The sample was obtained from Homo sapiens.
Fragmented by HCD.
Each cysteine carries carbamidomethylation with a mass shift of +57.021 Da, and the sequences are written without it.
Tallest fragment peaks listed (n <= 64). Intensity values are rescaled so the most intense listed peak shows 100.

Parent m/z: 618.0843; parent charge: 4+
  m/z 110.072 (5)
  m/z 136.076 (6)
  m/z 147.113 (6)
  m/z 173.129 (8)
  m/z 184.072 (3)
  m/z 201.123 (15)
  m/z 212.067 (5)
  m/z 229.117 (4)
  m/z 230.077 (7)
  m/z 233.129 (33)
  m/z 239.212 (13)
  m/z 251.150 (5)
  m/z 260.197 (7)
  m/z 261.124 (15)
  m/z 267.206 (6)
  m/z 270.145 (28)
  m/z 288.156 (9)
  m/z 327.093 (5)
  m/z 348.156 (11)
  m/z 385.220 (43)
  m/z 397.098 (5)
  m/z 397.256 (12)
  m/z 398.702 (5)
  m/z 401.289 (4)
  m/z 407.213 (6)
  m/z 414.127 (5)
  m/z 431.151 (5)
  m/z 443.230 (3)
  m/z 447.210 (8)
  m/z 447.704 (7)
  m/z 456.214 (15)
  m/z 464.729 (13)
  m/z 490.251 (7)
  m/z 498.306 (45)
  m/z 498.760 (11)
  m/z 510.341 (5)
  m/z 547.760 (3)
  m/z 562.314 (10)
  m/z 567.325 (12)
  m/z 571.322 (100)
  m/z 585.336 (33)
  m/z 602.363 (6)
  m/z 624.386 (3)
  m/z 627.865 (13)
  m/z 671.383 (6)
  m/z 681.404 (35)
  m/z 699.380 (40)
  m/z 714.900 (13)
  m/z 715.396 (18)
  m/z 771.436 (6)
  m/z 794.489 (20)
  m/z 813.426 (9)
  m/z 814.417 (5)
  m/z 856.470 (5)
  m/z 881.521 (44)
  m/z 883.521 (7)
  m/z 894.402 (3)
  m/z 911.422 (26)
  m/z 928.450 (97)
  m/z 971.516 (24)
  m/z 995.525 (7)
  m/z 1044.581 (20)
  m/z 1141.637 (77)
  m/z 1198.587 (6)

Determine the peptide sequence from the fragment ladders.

The precursor at m/z 618.0843, charge 4+, has a neutral mass of 2468.308 Da.

Stepping through the y ions from the C-terminus, beginning from water plus a proton (19.018):
y1 147.113: +128.095 = K
y2 260.197: +113.084 = L/I
y3 397.256: +137.059 = H
y4 510.341: +113.085 = L/I
y5 624.386: +114.045 = N
y6 681.404: +57.018 = G
y7 794.489: +113.085 = L/I
y8 881.521: +87.032 = S
y9 1044.581: +163.060 = Y
y10 1141.637: +97.056 = P
Difference between MH+ and the last y ion: 1327.68 = a gap, not read here

Starting from a proton (1.007), the b series reads from the N-terminus:
b 385.220: +384.213 = a gap, not read here
b 498.306: +113.086 = L/I
b 585.336: +87.030 = S
b 699.380: +114.044 = N
b 813.426: +114.046 = N
b 928.450: +115.024 = D

Joining the ladders at b 928.450 and y 1141.637: 400.24 = a gap, not read here

Reading, N- to C-terminus: <gap 384.213>LSNND<gap 400.24>PYSLGNLHLK (unresolved stretches are given as masses). Mass does not tell L from I, so L stands for either.

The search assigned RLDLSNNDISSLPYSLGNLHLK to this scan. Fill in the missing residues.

RLD accounts for the 384.213 gap (calc. 384.212).
ISSL accounts for the 400.24 gap (calc. 400.232).
The peptide's calculated mass is 2468.302 Da.

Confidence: 0.99
Peak assignments:
110.072	H immonium
136.076	Y immonium
147.113	y1
173.129	internal LS-CO
201.123	internal LS
229.117	internal LD
230.077	internal ND
233.129	internal PY-CO
251.150	internal LH
260.197	y2
261.124	internal PY
270.145	internal ISS-H2O
288.156	internal ISS
348.156	internal PYS
385.220	b3
397.256	y3
398.702	b7-NH3^2
407.213	b7^2
431.151	internal SNND
456.214	b8-NH3^2
464.729	b8^2
498.306	b4
510.341	y4
562.314	y10-H2O^2
567.325	b5-H2O
571.322	y10^2
585.336	b5
624.386	y5
627.865	y11^2
671.383	y12^2
681.404	y6
699.380	b6
714.900	y13^2
715.396	y13^2+i
771.436	y14^2
794.489	y7
813.426	b7
881.521	y8
911.422	b8-NH3
928.450	b8
1044.581	y9
1141.637	y10